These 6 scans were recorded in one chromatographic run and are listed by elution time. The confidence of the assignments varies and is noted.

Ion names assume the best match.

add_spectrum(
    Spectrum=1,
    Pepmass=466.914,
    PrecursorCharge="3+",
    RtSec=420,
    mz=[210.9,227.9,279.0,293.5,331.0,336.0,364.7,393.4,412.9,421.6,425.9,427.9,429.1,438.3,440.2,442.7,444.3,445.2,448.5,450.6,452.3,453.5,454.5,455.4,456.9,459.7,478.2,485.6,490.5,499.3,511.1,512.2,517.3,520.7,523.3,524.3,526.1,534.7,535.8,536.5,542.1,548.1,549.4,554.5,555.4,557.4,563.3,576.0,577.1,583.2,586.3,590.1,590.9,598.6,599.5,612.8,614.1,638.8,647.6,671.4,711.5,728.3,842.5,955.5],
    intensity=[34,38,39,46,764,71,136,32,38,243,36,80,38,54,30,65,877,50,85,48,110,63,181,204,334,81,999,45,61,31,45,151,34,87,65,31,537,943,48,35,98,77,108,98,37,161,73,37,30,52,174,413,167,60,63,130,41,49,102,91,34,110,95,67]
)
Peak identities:
| m/z | ion |
|---|---|
| 331.0 | y3 |
| 444.3 | y4 |
| 557.4 | y5 |
| 393.4 | y8^2+ |
| 440.2 | b4 |
| 842.5 | b8 |
| 421.6 | b8^2+ |
| 955.5 | b9 |
| 478.2 | b9^2+ |
| 534.7 | b10^2+ |
| 563.3 | b11^2+ |
| 612.8 | b12^2+ |
| 554.5 | b11-18^2+ |
| 364.7 | y7^2+ or b7^2+ |
| 586.3 | y11^2+ or a5 |
| 671.4 | y6 or b6 |
| 728.3 | b7 or y7 |
| 445.2 | y4 M+1 |
Best candidate: ARPN[+0.9840]C[+71.0371]GGNLLGVR - 98%
Mods: deamidation on N4 and propionamide on C5
Intensity explained: 55%
Protein match: Aggrecan core protein (ACAN, P16112)
Location: 314-326
Neutral mass: 1397.720 Da

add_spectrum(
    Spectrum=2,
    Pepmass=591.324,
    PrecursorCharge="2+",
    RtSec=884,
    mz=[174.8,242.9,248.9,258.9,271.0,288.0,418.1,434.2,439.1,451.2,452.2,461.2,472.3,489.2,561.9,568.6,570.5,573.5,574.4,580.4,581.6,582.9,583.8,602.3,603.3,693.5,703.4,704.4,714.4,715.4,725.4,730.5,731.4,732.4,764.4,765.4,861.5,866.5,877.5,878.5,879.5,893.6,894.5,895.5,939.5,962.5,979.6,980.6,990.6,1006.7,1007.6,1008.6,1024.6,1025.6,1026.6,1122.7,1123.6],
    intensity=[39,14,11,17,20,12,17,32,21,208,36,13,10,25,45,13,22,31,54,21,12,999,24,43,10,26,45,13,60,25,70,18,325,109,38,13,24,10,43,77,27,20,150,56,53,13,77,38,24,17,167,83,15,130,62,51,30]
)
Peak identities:
| m/z | ion |
|---|---|
| 451.2 | y3 |
| 580.4 | y4 |
| 693.5 | y5 |
| 764.4 | y6 |
| 878.5 | y7 |
| 1025.6 | y8 |
| 489.2 | b4 |
| 602.3 | b5 |
| 731.4 | b6 |
| 894.5 | b7 |
| 1007.6 | b8 |
| 434.2 | y3-17 |
| 861.5 | y7-17 |
| 714.4 | b6-17 |
| 877.5 | b7-17 |
| 990.6 | b8-17 |
| 574.4 | a5 |
| 703.4 | a6 |
| 979.6 | a8 |
| 452.2 | y3 M+1 |
| 603.3 | b5 M+1 |
| 715.4 | b6-17 M+1 |
| 732.4 | b6 M+1 |
| 765.4 | y6 M+1 |
| 879.5 | y7 M+1 |
| 895.5 | b7 M+1 |
| 1026.6 | y8 M+1 |
Best candidate: RFNALQ[+0.9840]YLR - 99%
Mods: deamidation on Q6
Intensity explained: 52%
Protein match: Lumican (LUM, P51884)
Location: 227-235
Neutral mass: 1180.633 Da

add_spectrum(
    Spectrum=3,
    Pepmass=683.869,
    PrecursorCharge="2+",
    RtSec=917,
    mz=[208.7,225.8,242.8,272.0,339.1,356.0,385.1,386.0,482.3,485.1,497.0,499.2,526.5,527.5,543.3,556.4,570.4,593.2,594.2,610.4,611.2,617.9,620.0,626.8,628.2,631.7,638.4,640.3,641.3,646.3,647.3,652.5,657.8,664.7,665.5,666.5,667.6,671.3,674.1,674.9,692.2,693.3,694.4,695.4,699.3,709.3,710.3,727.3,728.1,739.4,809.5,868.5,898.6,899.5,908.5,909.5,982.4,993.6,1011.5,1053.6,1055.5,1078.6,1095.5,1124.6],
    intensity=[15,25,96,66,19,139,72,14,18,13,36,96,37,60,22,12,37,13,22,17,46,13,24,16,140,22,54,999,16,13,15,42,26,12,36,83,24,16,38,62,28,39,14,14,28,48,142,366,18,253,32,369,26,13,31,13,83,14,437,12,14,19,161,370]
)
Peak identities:
| m/z | ion |
|---|---|
| 385.1 | y3 |
| 543.3 | y5 |
| 640.3 | y6 |
| 739.4 | y7 |
| 868.5 | y8 |
| 1011.5 | y9 |
| 1124.6 | y10 |
| 356.0 | b3 |
| 499.2 | b4 |
| 628.2 | b5 |
| 727.3 | b6 |
| 982.4 | b9 |
| 1095.5 | b10 |
| 611.2 | b5-17 |
| 709.3 | b6-18 |
| 710.3 | b6-17 |
| 699.3 | a6 |
| 674.9 | precursor-18^2+ |
| 386.0 | y3 M+1 |
| 641.3 | y6 M+1 |
Best candidate: NQLE[+14.0157]EVPSALPR - 90%
Mods: methylation on E4
Intensity explained: 76%
Protein match: Prolargin (PRELP, P51888)
Location: 160-171
Neutral mass: 1365.723 Da

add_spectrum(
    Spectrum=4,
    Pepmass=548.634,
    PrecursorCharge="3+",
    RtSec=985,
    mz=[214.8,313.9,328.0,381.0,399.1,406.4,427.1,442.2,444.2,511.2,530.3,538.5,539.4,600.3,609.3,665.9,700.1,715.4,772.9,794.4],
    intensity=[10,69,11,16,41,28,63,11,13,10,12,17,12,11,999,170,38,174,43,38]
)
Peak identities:
| m/z | ion |
|---|---|
| 794.4 | y7 |
| 609.3 | y11^2+ |
| 406.4 | y11^3+ |
| 665.9 | y12^2+ |
| 715.4 | y13^2+ |
| 772.9 | y14^2+ |
| 313.9 | b3 |
| 427.1 | b4 |
| 399.1 | a4 |
Best candidate: VDVIPVNLPGE[+14.0157]HGQR - 35% or anything else - 65%
Neutral mass: 1642.880 Da

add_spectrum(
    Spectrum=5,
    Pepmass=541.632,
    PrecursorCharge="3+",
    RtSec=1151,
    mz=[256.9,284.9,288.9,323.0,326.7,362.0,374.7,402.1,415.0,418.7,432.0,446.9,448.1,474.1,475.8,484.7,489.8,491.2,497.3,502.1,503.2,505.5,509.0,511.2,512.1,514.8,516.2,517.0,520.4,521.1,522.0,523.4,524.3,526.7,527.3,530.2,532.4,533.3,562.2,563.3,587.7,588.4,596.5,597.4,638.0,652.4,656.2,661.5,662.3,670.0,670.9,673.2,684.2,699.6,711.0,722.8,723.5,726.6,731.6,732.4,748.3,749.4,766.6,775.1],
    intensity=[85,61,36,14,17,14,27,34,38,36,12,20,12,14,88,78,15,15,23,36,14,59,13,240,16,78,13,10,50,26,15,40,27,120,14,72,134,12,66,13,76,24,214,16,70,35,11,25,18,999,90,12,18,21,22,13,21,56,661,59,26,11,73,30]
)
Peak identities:
| m/z | ion |
|---|---|
| 652.4 | y5 |
| 723.5 | y6 |
| 418.7 | y7^2+ |
| 475.8 | y8^2+ |
| 532.4 | y9^2+ |
| 596.5 | y10^2+ |
| 670.0 | y11^2+ |
| 726.6 | y12^2+ |
Best candidate: [+57.0215]-NLM[+15.9949]QLNLAHNILR - 85% or anything else - 15%
Mods: carbamidomethylation on the N-terminus and oxidation on M3
Intensity explained: 37%
Protein match: Prolargin (PRELP, P51888)
Location: 222-234
Neutral mass: 1621.874 Da

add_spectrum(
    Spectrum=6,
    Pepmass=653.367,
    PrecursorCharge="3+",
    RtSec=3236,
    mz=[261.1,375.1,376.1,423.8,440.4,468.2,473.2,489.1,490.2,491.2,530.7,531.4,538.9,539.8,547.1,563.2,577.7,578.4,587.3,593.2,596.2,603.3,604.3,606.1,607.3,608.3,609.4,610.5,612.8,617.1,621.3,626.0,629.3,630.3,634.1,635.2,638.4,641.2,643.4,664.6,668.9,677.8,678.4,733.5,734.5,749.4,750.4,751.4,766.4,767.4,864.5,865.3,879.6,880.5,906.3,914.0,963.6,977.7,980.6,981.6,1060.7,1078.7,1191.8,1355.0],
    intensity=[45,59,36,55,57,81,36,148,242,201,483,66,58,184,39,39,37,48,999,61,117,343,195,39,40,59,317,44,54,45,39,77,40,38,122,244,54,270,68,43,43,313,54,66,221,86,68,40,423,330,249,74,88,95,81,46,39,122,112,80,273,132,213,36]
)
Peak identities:
| m/z | ion |
|---|---|
| 261.1 | y2 |
| 491.2 | y4 |
| 767.4 | y6 |
| 880.5 | y7 |
| 468.2 | b5 |
| 864.5 | b9 |
| 977.7 | b10 |
| 489.1 | b10^2+ |
| 1078.7 | b11 |
| 539.8 | b11^2+ |
| 1191.8 | b12 |
| 596.2 | b12^2+ |
| 677.8 | b13^2+ |
| 734.5 | b14^2+ |
| 473.2 | y4-18 |
| 749.4 | y6-18 |
| 963.6 | y8-18 |
| 538.9 | y9-18^2+ |
| 914.0 | y17-18^2+ |
| 733.5 | b8-18 |
| 423.8 | b9-18^2+ |
| 1060.7 | b11-18 |
| 530.7 | b11-18^2+ |
| 668.9 | b13-18^2+ |
| 587.3 | y5-17 or b12-18^2+ |
| 865.3 | b9 M+1 |
Best candidate: LPSGLPVSLLTLYLDN[+0.9840]NK - 50% or LPSGLPVSLLTLYLDNN[+0.9840]K - 15% or LPSGLPVSLLTLYLDNNK as its M+1 isotope - 10% or anything else - 25%
Neutral mass: 1957.079 Da

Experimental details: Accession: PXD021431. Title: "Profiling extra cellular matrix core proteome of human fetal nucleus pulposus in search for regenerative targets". The sample was sourced from Homo sapiens. About 200 mg nucleus pulposus tissue extracted with RIPA and 2% SDS buffers, organic-solvent cleanup, 10% SDS-PAGE pre-fractionation, in-gel tryptic digestion, label-free ESI-LC-MS/MS on an LTQ Orbitrap Velos. The sample: material: nucleus pulposus tissue; extract: total protein (RIPA and 2% SDS), SDS-PAGE pre-fractionated. Peptides were produced with trypsin as the protease. Note that the data were acquired on LTQ Orbitrap Velos with CID fragmentation. Fragments were measured at unit resolution, so match them within 0.5 m/z.